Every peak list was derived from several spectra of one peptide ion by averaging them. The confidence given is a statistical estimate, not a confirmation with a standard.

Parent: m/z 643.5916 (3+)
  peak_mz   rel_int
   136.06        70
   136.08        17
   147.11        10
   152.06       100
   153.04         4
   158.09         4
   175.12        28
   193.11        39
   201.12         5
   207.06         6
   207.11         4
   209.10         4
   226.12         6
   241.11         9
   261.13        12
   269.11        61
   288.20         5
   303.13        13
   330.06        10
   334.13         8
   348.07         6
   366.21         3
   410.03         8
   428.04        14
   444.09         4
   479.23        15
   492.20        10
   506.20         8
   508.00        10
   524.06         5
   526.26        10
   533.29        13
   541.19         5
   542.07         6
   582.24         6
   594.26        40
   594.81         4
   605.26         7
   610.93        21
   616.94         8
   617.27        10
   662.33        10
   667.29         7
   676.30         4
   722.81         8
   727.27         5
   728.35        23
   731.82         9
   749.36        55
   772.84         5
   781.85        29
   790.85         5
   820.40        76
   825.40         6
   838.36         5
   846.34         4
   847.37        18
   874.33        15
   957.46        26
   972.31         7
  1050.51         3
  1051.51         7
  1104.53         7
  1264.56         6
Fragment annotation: y1 = 175.12, y2 = 288.20, y4 = 533.29, y5 = 662.33, y6 = 749.36, y7 = 820.40, y8 = 957.46, y8++ = 479.23, y9 = 1104.53, y10 = 1264.56, y11++ = 676.30, b2 = 269.11, b7 = 972.31, y1-NH3 = 158.09, y11-H2O++ = 667.29, y12-NH3++ = 731.82, y13-H3PO4++ = 781.85, y14-H3PO4++ = 847.37, b6-H3PO4 = 727.27, b7-H3PO4 = 874.33, b8-H3PO4++ = 506.20, a2 = 241.11, precursor-H3PO4+++ = 610.93, HA internal = 209.10
Ranking:
* HMT[Phospho]QSC[Carbamidomethyl]FHASEMNLR [0.55]
* HMTQS[Phospho]C[Carbamidomethyl]FHASEMNLR [0.45]
These differ only in where the modification sits.

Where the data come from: The sample originates from Escherichia coli. Fragmented by HCD.